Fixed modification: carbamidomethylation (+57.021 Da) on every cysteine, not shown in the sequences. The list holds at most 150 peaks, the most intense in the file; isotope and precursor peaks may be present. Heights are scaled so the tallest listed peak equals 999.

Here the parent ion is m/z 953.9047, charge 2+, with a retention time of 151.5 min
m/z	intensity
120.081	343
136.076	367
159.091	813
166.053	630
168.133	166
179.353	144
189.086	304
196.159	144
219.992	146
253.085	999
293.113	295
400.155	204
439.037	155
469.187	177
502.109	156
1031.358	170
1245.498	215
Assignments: 166.053 is y_1, 253.085 is y_2, 400.155 is y_3, 293.113 is b_2, 189.086 is y_2-CH4SO, 120.081 is imm. F, 136.076 is imm. Y, 159.091 is imm. W
Suggested sequence: YEWTGGEIGHDVYFSM(+15.99), probability 90%
Modifications: oxidation on M16
Theoretical neutral mass: 1905.7880 Da
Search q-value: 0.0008
Neutral mass: 1905.795 Da
Termini: one end was not made by the enzyme

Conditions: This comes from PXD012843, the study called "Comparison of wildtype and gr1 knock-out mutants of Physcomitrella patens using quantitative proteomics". The sample material stems from Physcomitrium patens. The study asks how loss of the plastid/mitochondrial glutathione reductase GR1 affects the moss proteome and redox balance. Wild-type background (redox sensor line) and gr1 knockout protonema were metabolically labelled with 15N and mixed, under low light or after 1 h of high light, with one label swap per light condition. Recorded for this sample: material: protonema; treatment: low light; mixed genotypes: wild type background (plastid roGFP2 sensor line) and gr1 knockout. Proteolytic enzyme: trypsin. Spectra were acquired by HCD fragmentation; the instrument was Q Exactive.